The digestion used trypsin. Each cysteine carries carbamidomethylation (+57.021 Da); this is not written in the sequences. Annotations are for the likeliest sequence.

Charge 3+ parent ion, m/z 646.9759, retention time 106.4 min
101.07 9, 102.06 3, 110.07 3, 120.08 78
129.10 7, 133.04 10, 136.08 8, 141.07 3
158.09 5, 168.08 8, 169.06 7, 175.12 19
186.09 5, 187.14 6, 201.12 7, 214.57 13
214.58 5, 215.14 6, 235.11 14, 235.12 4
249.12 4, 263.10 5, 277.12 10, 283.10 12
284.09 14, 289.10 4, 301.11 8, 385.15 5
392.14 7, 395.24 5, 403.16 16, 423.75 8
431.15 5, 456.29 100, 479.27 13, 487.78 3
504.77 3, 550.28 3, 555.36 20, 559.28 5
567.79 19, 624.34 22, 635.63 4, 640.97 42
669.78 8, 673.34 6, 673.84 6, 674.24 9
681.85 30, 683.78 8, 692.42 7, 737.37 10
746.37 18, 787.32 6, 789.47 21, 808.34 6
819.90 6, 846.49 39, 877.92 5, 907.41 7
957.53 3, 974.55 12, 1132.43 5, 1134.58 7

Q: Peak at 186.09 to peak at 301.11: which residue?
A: Measured gap 115.02 versus residue mass 115.03: a match to aspartate (D).

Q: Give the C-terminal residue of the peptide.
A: Arginine, symbol R.

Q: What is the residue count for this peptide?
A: A total of 17 residues.

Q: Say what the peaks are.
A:
  456.29 y4
  120.08 imm. F
  640.97 precursor-H2O+++
  846.49 y8
  681.85 y12++
  624.34 y11++
  789.47 y7
  555.36 y5
  175.12 y1
  567.79 y10++
  746.37 y13++
  284.09 b3-NH3
  235.11 int DF-CO
  479.27 y9-NH3++
  283.10 b3-H2O
  974.55 y9
  277.12 int FE
  737.37 y13-H2O++
  133.04 imm. C(cam)
  101.07 a1
  674.24 b6-H2O
  423.75 y8++
  168.08 b2-H2O
  301.11 b3
  683.78 b12-H2O++
  692.42 y6
  169.06 b2-NH3
  392.14 int DFE
  1134.58 y10
  673.84 y12-NH3++ M+1
  819.90 y14++
  673.34 y12-NH3++
  787.32 b7-H2O
  186.09 b2
  158.09 a2
  1132.43 b10-H2O
  559.28 y10-NH3++
  395.24 y7++
  263.10 int DF
  431.15 b4-NH3
  289.10 int CQ
  249.12 int FE-CO
  235.12 int PH
  487.78 y9++
  102.06 imm. E
  957.53 y9-NH3
  110.07 imm. H

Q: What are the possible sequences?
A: QGDFEDLCQGPHVPALR (prob. 99%)

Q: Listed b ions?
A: b2 and b3.

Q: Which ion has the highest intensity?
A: The identity of the m/z 456.29 peak is y4: the last 4 residues (PALR), charge 1+.

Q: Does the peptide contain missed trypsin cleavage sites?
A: None were missed.